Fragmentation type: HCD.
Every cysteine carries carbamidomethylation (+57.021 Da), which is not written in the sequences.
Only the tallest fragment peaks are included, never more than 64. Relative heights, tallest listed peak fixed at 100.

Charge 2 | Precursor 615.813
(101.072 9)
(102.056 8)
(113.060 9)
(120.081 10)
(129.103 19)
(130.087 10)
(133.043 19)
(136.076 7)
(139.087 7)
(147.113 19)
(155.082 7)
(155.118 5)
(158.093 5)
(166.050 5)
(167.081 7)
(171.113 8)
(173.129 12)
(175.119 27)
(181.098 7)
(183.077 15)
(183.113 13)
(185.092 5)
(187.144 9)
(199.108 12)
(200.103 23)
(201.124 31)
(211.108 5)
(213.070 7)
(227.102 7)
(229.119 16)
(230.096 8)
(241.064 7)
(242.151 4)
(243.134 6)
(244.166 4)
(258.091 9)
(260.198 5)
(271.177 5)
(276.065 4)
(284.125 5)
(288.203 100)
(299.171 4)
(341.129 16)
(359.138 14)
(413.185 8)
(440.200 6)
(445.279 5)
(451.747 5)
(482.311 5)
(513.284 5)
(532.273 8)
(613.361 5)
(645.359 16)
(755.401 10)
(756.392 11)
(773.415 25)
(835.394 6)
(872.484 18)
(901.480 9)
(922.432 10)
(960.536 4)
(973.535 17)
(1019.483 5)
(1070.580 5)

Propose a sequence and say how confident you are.
CPTVQLEDIR
Certainty: secure, 99%

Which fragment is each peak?
175.12 y1
288.20 y2
532.27 y4
645.36 y5
773.42 y6
872.48 y7
973.54 y8
1070.58 y9
258.09 b2
359.14 b3
158.09 y1-NH3
271.18 y2-NH3
755.40 y6-H2O
756.39 y6-NH3
341.13 b3-H2O
440.20 b4-H2O
133.04 a1
230.10 a2
171.11 int PT-CO
173.13 int TV-CO
181.10 int PT-H2O
183.11 int TV-H2O
199.11 int PT
201.12 int TV
229.12 int DI
242.15 int QL
243.13 int LE
101.07 immonium Q
102.06 immonium E

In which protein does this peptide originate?
Transient receptor potential cation channel subfamily V member 2 (TRPV2, Q9Y5S1), residues 281 to 290.

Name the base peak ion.
The peak at m/z 288.203 is assigned to y2, which represents the last 2 residues (IR), charge 1+.

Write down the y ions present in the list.
y1, y2, y4, y5, y6, y7, y8 and y9.